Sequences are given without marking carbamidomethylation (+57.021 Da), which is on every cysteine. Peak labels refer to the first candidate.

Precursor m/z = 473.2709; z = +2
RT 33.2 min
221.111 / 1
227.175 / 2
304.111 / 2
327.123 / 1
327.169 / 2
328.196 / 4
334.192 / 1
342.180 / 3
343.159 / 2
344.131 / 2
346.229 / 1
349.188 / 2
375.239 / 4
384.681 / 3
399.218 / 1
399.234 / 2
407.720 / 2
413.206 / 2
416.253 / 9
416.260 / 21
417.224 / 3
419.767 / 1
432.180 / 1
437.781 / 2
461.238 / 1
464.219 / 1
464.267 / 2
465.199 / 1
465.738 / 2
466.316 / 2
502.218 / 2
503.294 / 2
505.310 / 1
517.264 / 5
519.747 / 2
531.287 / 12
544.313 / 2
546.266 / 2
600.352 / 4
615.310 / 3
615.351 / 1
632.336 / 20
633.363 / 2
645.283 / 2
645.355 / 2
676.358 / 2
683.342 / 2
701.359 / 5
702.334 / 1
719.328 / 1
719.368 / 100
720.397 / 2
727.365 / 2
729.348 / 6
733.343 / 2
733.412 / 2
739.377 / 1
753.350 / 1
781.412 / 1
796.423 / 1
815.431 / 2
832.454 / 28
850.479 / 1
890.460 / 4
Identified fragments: y7 719.368, y8 832.454, y4 416.260, y6 632.336, y5 531.287, y7-H2O 701.359, y3-NH3 328.196, y6-NH3 615.310, y8-H2O++ 407.720, parent-H2O++ 464.267, y4-NH3 399.234, y8-NH3 815.431, b2 227.175, y7-NH3 702.334
First choice: ILSTDAGLR 0.99
Modifications: none
Chemical formula: C40H72N12O14
Calculated mass: 944.5291 Da
Precursor mass error: -2.0 ppm
Share of listed intensity explained: 66%
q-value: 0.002
Precursor neutral mass: 944.527 Da

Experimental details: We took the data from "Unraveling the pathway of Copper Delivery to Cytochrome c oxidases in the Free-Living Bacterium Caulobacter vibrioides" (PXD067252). This one is from Caulobacter vibrioides NA1000. Conditions of this sample: strain: NA1000; material: whole cells. The proteins underwent trypsin digestion. Instrument for these spectra: timsTOF Pro.